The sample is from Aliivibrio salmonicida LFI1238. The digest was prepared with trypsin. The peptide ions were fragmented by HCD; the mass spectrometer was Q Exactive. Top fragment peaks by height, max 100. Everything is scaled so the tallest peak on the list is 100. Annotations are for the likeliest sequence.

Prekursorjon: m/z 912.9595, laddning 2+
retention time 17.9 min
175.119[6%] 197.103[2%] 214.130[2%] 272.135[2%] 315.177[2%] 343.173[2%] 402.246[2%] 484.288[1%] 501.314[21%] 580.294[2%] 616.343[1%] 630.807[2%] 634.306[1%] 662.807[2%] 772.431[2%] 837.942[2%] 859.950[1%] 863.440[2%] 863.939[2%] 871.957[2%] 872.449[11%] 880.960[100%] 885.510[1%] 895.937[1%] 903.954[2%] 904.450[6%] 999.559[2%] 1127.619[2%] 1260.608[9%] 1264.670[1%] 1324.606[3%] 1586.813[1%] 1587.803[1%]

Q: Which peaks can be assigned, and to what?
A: [(175.119, "y1 +R"), (402.246, "y3 +LN"), (501.314, "y4 +V"), (616.343, "y5 +D"), (772.431, "y7 +GV"), (885.510, "y8 +I"), (999.559, "y9 +N"), (1127.619, "y10 +Q"), (1264.670, "y11 +H"), (214.130, "b2 +GR"), (343.173, "b3 +E"), (1324.606, "b12"), (662.807, "b12++"), (272.135, "y2-NH3"), (484.288, "y4-NH3"), (197.103, "b2-NH3"), (634.306, "b6-CH4SO"), (1260.608, "b12-CH4SO"), (1586.813, "b15-CH4SO"), (315.177, "a3"), (880.960, "parent-CH4SO++"), (903.954, "parent-H2O++"), (904.450, "parent-NH3++"), (1587.803, "b15-CH4SO isotope")]

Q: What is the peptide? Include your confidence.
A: GREM[Oxidation]AHQNIGVDVLNR (prob. 0.99)

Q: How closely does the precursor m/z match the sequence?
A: -0.9 ppm, based on a calculated m/z of 912.9603.

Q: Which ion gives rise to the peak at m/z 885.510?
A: Ion y8 is the peak at m/z 885.510: the last 8 residues (IGVDVLNR), charge 1+.

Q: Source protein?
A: Translation initiation factor IF-3 (infC, B6EN33), residues 136 to 151.

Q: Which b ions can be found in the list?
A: b2, b3 and b12.